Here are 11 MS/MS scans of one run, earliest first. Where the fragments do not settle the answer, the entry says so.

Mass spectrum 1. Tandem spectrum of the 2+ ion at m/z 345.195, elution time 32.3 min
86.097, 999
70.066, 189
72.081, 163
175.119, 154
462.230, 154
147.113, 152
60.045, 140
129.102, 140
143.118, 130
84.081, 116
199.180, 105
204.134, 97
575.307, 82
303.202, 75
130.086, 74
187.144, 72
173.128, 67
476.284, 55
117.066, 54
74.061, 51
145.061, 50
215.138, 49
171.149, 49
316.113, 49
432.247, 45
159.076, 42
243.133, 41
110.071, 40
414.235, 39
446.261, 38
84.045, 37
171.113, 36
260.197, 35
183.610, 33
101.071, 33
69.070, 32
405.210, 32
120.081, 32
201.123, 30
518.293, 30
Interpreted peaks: y1+ +K (147.113), y2+ +G (204.134), y3+ +V (303.202), y4+ +E (432.247), b2+ +SG (145.061), y1-H2O+ (129.102), y1-NH3+ (130.086), y4-H2O+ (414.235), a1+ (60.045), a2+ (117.066), int GL-CO (143.118), int GL (171.113), int LE-CO (215.138), int LE (243.133), imm V (72.081), imm E-H2O (84.045), imm K-NH3 (84.081), imm L/I (86.097)
Interpretation: SGLEVGK
Match confidence: high
Runners-up: TGVEVGK, very low
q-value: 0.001

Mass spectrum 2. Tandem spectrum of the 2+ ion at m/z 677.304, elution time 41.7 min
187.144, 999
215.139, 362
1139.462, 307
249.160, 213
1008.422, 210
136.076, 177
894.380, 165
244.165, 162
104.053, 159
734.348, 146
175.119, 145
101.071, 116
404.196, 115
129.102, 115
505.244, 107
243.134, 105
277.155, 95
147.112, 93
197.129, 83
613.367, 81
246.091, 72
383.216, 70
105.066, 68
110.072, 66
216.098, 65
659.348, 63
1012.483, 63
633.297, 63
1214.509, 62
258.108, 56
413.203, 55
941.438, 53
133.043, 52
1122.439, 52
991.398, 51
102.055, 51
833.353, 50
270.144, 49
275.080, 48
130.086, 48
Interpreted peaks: y1+ +K (147.112), y2+ +P (244.165), y3+ +C(cam) (404.196), y4+ +T (505.244), y5+ +Q (633.297), y6+ +T (734.348), y7+ +C(cam) (894.380), y8+ +N (1008.422), y9+ +M (1139.462), b2+ +TI (215.139), y1-H2O+ (129.102), y1-NH3+ (130.086), y8-NH3+ (991.398), y9-NH3+ (1122.439), b2-H2O+ (197.129), a2+ (187.144), int MN (246.091), int NC(cam) (275.080), imm Q (101.071), imm M (104.053), imm C(cam) (133.043)
Interpretation: TIMNC(cam)TQTC(cam)PK
Match confidence: very high
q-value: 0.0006

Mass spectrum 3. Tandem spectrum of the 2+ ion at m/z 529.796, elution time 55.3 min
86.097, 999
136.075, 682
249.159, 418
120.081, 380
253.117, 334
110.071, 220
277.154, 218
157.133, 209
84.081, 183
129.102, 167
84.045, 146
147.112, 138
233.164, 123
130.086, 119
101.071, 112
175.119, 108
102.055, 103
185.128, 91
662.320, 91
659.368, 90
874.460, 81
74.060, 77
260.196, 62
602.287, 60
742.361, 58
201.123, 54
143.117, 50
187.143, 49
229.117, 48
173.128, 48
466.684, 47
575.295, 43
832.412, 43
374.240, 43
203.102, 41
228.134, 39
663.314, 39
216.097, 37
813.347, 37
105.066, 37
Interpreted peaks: y1+ +K (147.112), y2+ +L (260.196), y3+ +N (374.240), y6+ +ADV (659.368), y8+ +SQ (874.460), b2+ +AL (185.128), y1-H2O+ (129.102), y1-NH3+ (130.086), a2+ (157.133), imm Q-NH3 (84.045), imm K-NH3 (84.081), imm L/I (86.097), imm Q (101.071)
Interpretation: ALSQADVNLK
Match confidence: moderate

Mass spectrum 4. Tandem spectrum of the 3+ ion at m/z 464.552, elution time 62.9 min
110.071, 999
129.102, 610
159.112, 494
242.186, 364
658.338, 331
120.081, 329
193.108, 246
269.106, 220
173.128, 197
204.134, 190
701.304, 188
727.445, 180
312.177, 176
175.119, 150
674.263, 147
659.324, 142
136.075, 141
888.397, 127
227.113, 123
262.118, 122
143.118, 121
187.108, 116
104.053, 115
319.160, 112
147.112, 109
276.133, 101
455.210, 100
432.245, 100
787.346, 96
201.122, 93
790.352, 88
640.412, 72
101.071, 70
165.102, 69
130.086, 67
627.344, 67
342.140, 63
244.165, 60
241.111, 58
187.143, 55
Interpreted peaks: y1+ +R (175.119), y2+ +H (312.177), y5+ +SC(cam)D (674.263), y6+ +L (787.346), y7+ +T (888.397), b2+ +SV (187.108), a2+ (159.112), imm M (104.053), imm H (110.071)
Interpretation: SVMSVTLSC(cam)DHR
Match confidence: high
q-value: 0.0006

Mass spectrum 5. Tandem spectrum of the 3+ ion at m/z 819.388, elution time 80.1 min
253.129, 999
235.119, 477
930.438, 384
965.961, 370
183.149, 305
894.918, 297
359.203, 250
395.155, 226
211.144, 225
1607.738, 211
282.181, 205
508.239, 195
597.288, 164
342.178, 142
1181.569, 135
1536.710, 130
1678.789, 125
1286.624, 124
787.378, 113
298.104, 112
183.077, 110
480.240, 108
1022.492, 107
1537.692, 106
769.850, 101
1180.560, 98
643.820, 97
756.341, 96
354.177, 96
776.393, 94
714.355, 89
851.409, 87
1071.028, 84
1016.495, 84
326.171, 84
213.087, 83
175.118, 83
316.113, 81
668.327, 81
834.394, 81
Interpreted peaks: y2+ +PH (253.129), y3+ +T (354.177), y7+ (776.393), y11+ (1286.624), y11++ (643.820), y15++ (851.409), y16++ +S (894.918), y17++ +A (930.438), y18++ +A (965.961), y19++ +L (1022.492), y20++ +P (1071.028), y20+++ (714.355), b3+ +EAD (316.113), b6+ +PLA (597.288), b7+ +A (668.327), y2-H2O+ (235.119), b2-H2O+ (183.077), b3-H2O+ (298.104), b4-H2O+ (395.155), b5-H2O+ (508.239), int PL-CO (183.149), int PL (211.144), int DP (213.087), int PLA (282.181), int DPL (326.171)
Interpretation: EADPLAASEASQPRPC(cam)PPEVTPH
Match confidence: high
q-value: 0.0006

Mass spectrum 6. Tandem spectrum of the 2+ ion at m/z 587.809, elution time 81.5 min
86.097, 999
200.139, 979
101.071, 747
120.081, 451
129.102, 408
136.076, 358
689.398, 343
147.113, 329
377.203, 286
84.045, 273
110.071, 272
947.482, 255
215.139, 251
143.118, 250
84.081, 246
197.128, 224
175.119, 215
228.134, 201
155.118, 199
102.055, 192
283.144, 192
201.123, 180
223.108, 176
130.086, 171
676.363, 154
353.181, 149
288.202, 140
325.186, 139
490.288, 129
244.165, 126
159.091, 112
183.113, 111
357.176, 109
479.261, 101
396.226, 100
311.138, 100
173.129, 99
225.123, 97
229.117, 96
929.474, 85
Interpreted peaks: y1+ +K (147.113), y4+ +NAF (479.261), y6+ +PL (689.398), y8+ +EE (947.482), b2+ +(cam)-AV (228.134), b3+ +E (357.176), y1-H2O+ (129.102), y1-NH3+ (130.086), y8-H2O+ (929.474), a1+ (101.071), a2+ (200.139), int VE-CO (201.123), int VE (229.117), int PLN (325.186), int PLNA (396.226), imm E-H2O (84.045), imm K-NH3 (84.081), imm L/I (86.097), imm E (102.055), imm F (120.081)
Interpretation: (cam)-AVEEPLNAFK
Match confidence: moderate

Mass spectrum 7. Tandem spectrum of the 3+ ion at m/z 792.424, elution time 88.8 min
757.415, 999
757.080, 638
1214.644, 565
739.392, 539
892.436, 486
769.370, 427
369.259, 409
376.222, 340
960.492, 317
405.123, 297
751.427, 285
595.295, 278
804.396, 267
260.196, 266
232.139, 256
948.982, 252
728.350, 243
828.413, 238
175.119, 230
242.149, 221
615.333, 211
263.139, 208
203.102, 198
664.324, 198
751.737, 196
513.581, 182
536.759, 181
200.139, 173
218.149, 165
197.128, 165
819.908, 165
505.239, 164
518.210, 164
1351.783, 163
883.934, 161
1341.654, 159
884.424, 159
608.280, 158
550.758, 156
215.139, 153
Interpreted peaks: y1+ +R (175.119), y17++ (948.982)
Interpretation: IYSLSSQPIDHEGIKSKLSDR at M+2
Match confidence: low

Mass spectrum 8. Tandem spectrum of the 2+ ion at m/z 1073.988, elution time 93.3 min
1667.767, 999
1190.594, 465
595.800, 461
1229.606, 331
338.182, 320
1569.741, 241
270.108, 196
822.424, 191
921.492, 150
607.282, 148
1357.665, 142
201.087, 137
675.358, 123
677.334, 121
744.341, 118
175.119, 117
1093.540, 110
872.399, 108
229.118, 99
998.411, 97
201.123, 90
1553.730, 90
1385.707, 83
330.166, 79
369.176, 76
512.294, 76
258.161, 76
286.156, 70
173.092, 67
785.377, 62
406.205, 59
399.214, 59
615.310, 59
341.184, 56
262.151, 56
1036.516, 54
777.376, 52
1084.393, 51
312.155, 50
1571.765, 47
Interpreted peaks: y1+ +R (175.119), y2+ +Y (338.182), y5+ +GPD (607.282), y6+ +H (744.341), y7+ +Q (872.399), y10+ +PFI (1229.606), y10++ (615.310), y12+ +GA (1357.665), y14+ +PD (1569.741), y14++ (785.377), b2+ +N(deam)L (229.118), b3+ +T (330.166), b3-H2O+ (312.155), a2+ (201.123), int PDG (270.108)
Interpretation: N(deam)LTSC(cam)PDGAPFIQHGPDYR at M+1
Match confidence: high

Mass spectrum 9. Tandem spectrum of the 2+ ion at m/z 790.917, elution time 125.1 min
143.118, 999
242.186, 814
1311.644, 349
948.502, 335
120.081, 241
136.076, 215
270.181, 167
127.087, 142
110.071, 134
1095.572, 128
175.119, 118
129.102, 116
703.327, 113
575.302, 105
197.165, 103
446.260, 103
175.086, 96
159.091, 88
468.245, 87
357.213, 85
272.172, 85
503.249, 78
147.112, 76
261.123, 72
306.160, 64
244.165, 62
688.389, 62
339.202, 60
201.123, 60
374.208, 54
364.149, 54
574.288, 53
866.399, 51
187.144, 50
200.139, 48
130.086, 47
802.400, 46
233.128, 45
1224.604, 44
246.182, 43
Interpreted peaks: y1+ +K (147.112), y2+ +V (246.182), y4+ +AE (446.260), y5+ +E (575.302), y6+ +I (688.389), y8+ +PY (948.502), y9+ +F (1095.572), y10+ +E (1224.604), y11+ +S (1311.644), b2+ +(cam)-LV (270.181), b3+ +S (357.213), y1-H2O+ (129.102), y1-NH3+ (130.086), b3-H2O+ (339.202), b4-H2O+ (468.245), a1+ (143.118), a2+ (242.186), int PY-CO (233.128), int PY (261.123), int SEF (364.149), int PYI (374.208), int PYIE (503.249), int PYIEA (574.288), int PYIEAE (703.327), imm F (120.081), imm Y (136.076)
Interpretation: (cam)-LVSEFPYIEAEVK
Match confidence: moderate

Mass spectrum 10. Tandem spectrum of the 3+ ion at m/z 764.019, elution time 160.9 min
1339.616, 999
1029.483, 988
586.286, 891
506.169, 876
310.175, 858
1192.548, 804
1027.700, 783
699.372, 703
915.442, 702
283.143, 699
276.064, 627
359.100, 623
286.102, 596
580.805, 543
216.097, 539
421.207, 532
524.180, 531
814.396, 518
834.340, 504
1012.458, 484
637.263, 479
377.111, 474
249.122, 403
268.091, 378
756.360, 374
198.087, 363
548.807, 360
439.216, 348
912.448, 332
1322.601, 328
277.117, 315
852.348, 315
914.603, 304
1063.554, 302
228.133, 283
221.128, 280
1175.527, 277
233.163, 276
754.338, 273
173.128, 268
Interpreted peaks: y2+ +YK (310.175), y3+ +E (439.216), y4+ +F (586.286), y5+ +L (699.372), y6+ +D (814.396), y7+ +T (915.442), y8+ +N (1029.483), y9+ +Y (1192.548), y10+ +F (1339.616), b2+ +N(deam)C(cam) (276.064), b3+ +T (377.111), b4+ +F (524.180), b5+ +I (637.263), b7+ +NT (852.348), y3-H2O+ (421.207), y8-NH3+ (1012.458), y9-NH3+ (1175.527), y10-NH3+ (1322.601), b3-H2O+ (359.100), b4-H2O+ (506.169), b7-H2O+ (834.340), int NT-H2O (198.087), int NT (216.097), int TF-CO (221.128), int IN (228.133), int TF (249.122), int FE (277.117)
Interpretation: N(deam)C(cam)TFINTVFYNTDLFEYK
Match confidence: very high
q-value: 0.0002

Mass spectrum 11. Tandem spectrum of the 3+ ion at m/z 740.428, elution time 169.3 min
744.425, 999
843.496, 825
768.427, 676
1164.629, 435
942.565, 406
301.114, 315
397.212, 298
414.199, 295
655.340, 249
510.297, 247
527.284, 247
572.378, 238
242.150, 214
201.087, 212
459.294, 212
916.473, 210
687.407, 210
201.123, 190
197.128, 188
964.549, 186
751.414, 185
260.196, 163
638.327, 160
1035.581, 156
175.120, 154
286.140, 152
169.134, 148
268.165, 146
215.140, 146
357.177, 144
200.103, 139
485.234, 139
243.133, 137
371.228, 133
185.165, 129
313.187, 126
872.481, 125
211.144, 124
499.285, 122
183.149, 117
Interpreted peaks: y2+ +IK (260.196), y4+ +AQ (459.294), y5+ +I (572.378), y6+ +D (687.407), y7+ +G (744.425), y8+ +V (843.496), y9+ +V (942.565), b3+ +N(deam)GQ (301.114), b4+ +L (414.199), b5+ +I (527.284), b6+ +Q (655.340), b7+ +L (768.427), b9+ +PV (964.549), b10+ +A (1035.581), b11+ +E (1164.629), y3-NH3+ (371.228), a5+ (499.285), int PV-CO (169.134), int LP-CO (183.149), int PV (197.128), int AQ (200.103), int AE (201.087), int LP (211.144), int EI-CO (215.140), int QL (242.150), int EI (243.133), int PVA (268.165), int GDI (286.140), int IAQ (313.187), int GDIA (357.177), int PVAE (397.212), int PVAEI (510.297)
Interpretation: N(deam)GQLIQLPVAEIVVGDIAQIK
Match confidence: high
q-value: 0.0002

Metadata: Sample: Mus musculus. Sample conditions: genotype: wild type. Digestion: trypsin. Mass spectrometer: Q Exactive Plus. Fragmentation method: HCD.